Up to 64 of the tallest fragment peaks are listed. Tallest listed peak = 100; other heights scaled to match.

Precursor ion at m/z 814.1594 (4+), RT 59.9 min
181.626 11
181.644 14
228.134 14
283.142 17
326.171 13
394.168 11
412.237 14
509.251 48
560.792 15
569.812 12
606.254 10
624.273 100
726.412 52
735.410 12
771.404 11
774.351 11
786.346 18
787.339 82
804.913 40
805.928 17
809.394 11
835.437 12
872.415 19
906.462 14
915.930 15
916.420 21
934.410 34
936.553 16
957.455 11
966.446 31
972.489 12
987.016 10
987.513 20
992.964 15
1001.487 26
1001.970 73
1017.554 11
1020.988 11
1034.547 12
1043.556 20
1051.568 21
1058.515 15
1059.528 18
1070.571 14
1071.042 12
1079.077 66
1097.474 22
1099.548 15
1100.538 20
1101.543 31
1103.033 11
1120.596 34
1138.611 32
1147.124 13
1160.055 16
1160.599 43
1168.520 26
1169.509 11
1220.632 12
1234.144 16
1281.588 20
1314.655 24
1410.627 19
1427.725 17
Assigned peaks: 509.251 [y(4)] | 624.273 [y(5) +N[Deamidated]] | 787.339 [y(6) +Y] | 394.168 [y(6)++] | 934.410 [y(7) +F] | 1097.474 [y(8) +Y] | 1168.520 [y(9) +A] | 1281.588 [y(10) +L] | 1410.627 [y(11) +E] | 774.351 [y(12)++ +H] | 872.415 [y(14)++ +PV] | 915.930 [y(15)++ +S] | 966.446 [y(16)++ +T] | 1001.970 [y(17)++ +A] | 1058.515 [y(18)++ +I] | 726.412 [b(6)] | 412.237 [b(7)++ +P] | 936.553 [b(8) +L] | 1051.568 [b(9) +D] | 1138.611 [b(10) +S] | 569.812 [b(10)++] | 987.016 [b(18)++] | 1043.556 [b(19)++ +L] | 1079.077 [b(20)++ +A] | 1160.599 [b(21)++ +Y] | 1234.144 [b(22)++ +F] | 957.455 [y(16)-H2O++] | 992.964 [y(17)-H2O++] | 1034.547 [b(9)-NH3] | 1120.596 [b(10)-H2O] | 1070.571 [b(20)-NH3++] | 228.134 [internal LN] | 326.171 [internal PLD] | 987.513 [b(18)++ isotope]
Interpretation: KLNLQEPLDSIATSPVHELAYFYN[Deamidated]GYNR, 0.98
Formula: C148H221N37O46 | Taxon: Saccharomyces cerevisiae | Neutral mass: 3252.608 Da | Residues the ladder does not order: K1-E6, P15-V16, G25-R28

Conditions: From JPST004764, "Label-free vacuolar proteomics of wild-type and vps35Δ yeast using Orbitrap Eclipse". The biological material was derived from Saccharomyces cerevisiae. Sample details: strain: BY4741; material: isolated vacuoles; genotype: vps35 deletion; time: stationary phase. Digested with trypsin. The fragmentation method was HCD, and the measurements were made on Orbitrap Eclipse.